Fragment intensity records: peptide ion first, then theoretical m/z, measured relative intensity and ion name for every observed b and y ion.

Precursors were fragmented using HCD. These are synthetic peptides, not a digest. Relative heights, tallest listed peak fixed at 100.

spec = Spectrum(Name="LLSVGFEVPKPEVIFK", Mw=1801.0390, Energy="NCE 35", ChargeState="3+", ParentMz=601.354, mz=np.array([147.113,204.136,227.175,294.181,314.207,366.718,407.265,430.766,479.292,506.334,528.826,593.348,666.882,695.392,732.429,744.927,746.408,788.443,844.985,845.477,860.524,957.577,1056.645,1167.677,1185.688,1389.778]), intensity=np.array([35,2,69,54,13,2,12,2,12,7,10,7,8,50,41,14,3,59,11,12,6,100,17,2,11,10]), ann=["y1","y3^2","b2","y2","b3","y6^2","y3","y7^2","y8^2","y4","y9^2","y10^2","y11^2","y12^2","y6","y13^2","b7","y14^2","y15^2","b8","y7","y8","y9","b11","y10","y12"])

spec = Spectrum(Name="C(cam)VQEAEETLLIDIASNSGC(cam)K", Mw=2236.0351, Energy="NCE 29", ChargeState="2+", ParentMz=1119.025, mz=np.array([260.106,364.165,388.165,451.197,517.208,565.240,588.245,652.272,717.287,723.309,947.378,951.420,1064.504,1177.588,1290.672,1391.720,1520.762,1649.805,1720.842]), intensity=np.array([13,11,18,12,12,15,14,31,11,40,12,100,91,85,16,50,19,35,38]), ann=["b2","y3","b3","y4","b4","y5","b5","y6","b6","y7","b8","y9","y10","y11","y12","y13","y14","y15","y16"])

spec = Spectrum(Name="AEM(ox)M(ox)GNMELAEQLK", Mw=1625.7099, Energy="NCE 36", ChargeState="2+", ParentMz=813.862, mz=np.array([147.113,201.087,260.197,348.122,388.255,517.298,588.335,701.419,830.462,961.502,1075.545,1132.567]), intensity=np.array([72,100,62,61,56,67,96,84,57,48,21,69]), ann=["y1","b2","y2","b3","y3","y4","y5","y6","y7","y8","y9","y10"])

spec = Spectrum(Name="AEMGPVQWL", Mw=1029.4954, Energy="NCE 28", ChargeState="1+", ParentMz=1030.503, mz=np.array([132.102,201.087,318.181,332.127,389.149,446.240,486.202,585.270,642.361,699.382,713.329,830.423,899.408]), intensity=np.array([10,9,7,7,19,48,8,76,59,46,100,42,88]), ann=["y1","b2","y2","b3","b4","y3","b5","b6","y5","y6","b7","y7","b8"])

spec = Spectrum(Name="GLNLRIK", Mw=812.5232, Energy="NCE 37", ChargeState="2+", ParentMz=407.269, mz=np.array([147.113,171.113,260.197,265.195,285.156,322.216,378.758,398.240,416.298,529.382,554.341,643.425,667.425,756.509]), intensity=np.array([9,16,6,1,5,2,2,1,14,32,10,100,1,1]), ann=["y1","b2","y2","y4^2","b3","y5^2","y6^2","b4","y3","y4","b5","y5","b6","y6"])

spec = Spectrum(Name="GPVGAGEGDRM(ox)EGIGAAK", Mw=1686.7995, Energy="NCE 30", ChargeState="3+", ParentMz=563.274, mz=np.array([145.097,147.113,155.081,218.150,254.150,311.171,346.208,382.208,474.750,516.314,560.774,625.294,625.296,653.806,689.325,717.836,767.370,792.392]), intensity=np.array([1,7,41,3,8,4,4,4,2,2,6,2,2,24,18,100,38,1]), ann=["y3^2","y1","b2","y2","b3","b4","y4","b5","y9^2","y6","y11^2","b8","y12^2","y13^2","y14^2","y15^2","y16^2","y8"])

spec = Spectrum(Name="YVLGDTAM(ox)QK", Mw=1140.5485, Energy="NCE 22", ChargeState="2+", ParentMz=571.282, mz=np.array([147.113,263.139,275.171,376.223,422.207,433.245,440.216,489.750,493.244,548.271,594.292,649.319,709.319,720.356,766.340,867.392,879.424,978.492]), intensity=np.array([4,69,2,10,3,2,34,3,3,2,7,1,7,1,44,1,100,4]), ann=["y1","b2","y2","b3","y3","b4","y8^2","y9^2","y4","b5","y5","b6","y6","b7","y7","b8","y8","y9"])

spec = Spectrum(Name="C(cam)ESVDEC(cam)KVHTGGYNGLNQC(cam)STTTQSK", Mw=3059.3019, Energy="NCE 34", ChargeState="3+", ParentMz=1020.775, mz=np.array([234.145,290.081,377.113,463.251,564.299,665.346,719.833,752.378,912.409,1040.468,1107.445,1154.511,1324.616]), intensity=np.array([41,94,100,43,26,33,24,38,31,32,27,60,24]), ann=["y2","b2","b3","y4","y5","y6","y13^2","y7","y8","y9","b9","y10","y12"])

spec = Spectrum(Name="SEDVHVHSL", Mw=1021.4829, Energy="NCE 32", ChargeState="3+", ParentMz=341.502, mz=np.array([110.071,132.102,217.082,219.134,296.664,332.109,334.156,346.198,356.193,402.685,403.711,455.261,568.236,592.320]), intensity=np.array([100,28,15,21,19,6,7,8,42,5,2,8,3,11]), ann=["H immonium","y1","b2","y2","y5^2","b3","b6^2","y6^2","y3","b7^2","y7^2","y4","b5","y5"])

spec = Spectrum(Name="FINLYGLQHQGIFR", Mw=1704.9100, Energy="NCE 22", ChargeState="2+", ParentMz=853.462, mz=np.array([175.119,261.160,322.187,375.203,488.287,492.293,609.823,620.352,651.350,666.365,723.386,757.410,821.456,885.469,949.514,998.553,1055.574,1086.573,1214.632,1218.638,1384.737,1445.765]), intensity=np.array([25,7,15,48,32,23,14,21,16,18,100,41,15,45,8,19,99,26,20,76,13,12]), ann=["y1","b2","y2","b3","b4","y4","y10^2","y5","b5","y11^2","y12^2","y6","b7","y7","b8","y8","y9","b9","b10","y10","b12","y12"])

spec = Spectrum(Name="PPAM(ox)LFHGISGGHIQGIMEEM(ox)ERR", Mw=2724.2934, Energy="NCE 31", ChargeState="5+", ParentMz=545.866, mz=np.array([166.114,175.119,195.113,246.118,304.153,331.220,368.674,405.702,413.185,433.195,434.213,440.217,469.895,490.755,498.716,515.582,520.598,526.269,534.271,534.589,539.605,553.596,555.258,577.300,582.607,583.768,591.292,620.301,639.309,647.798,659.822,663.994,673.338,684.995,704.340,716.364,844.403,873.406]), intensity=np.array([37,28,7,36,6,8,15,36,10,5,45,48,8,7,11,8,15,31,12,8,28,16,14,24,71,99,44,22,100,97,56,19,48,35,56,21,13,30]), ann=["y2^2","y1","b2","y5^3","y4^2","y2","y5^2","b7^2","b4","y6^2","b8^2","b13^3","y11^3","b9^2","y7^2","y12^3","b15^3","b5","b10^2","y13^3","b16^3","y14^3","y8^2","b17^3","y15^3","y9^2","b12^2","y16^3","y17^3","y10^2","b13^2","b19^3","b6","y18^3","y11^2","b14^2","y22^3","y15^2"])